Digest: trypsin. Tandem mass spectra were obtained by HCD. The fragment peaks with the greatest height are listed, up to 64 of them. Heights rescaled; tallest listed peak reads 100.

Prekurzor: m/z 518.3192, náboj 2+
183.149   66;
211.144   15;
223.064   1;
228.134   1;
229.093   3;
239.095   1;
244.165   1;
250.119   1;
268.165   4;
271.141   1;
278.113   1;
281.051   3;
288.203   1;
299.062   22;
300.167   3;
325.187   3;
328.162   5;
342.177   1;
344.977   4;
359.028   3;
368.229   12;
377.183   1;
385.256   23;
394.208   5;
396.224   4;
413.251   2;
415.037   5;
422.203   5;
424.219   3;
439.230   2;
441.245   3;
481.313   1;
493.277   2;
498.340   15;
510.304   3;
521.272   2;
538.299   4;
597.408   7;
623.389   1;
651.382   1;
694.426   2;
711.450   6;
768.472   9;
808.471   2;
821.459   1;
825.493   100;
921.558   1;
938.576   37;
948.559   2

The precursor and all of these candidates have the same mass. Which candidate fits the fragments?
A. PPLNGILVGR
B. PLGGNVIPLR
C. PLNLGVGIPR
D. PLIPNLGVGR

Answer: B
Match counts for b and y ions: 1 for A, 15 for B, 8 for C and 4 for D.

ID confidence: 99%
Identified fragments:
y2: 288.20
y3: 385.26
y4: 498.34
y5: 597.41
y6: 711.45
y7: 768.47
y8: 825.49
y8^2+: 413.25
y9: 938.58
b2: 211.14
b3: 268.17
b4: 325.19
b5: 439.23
b6: 538.30
b7: 651.38
y3-NH3: 368.23
y4-NH3: 481.31
y6-NH3: 694.43
y8-NH3: 808.47
y9-NH3: 921.56
b5-NH3: 422.20
b6-NH3: 521.27
a2: 183.15
a6: 510.30
a7: 623.39
int. LGG: 228.13
int. GGN: 229.09
int. GNV: 271.14
int. GGNV: 328.16
int. LGGN: 342.18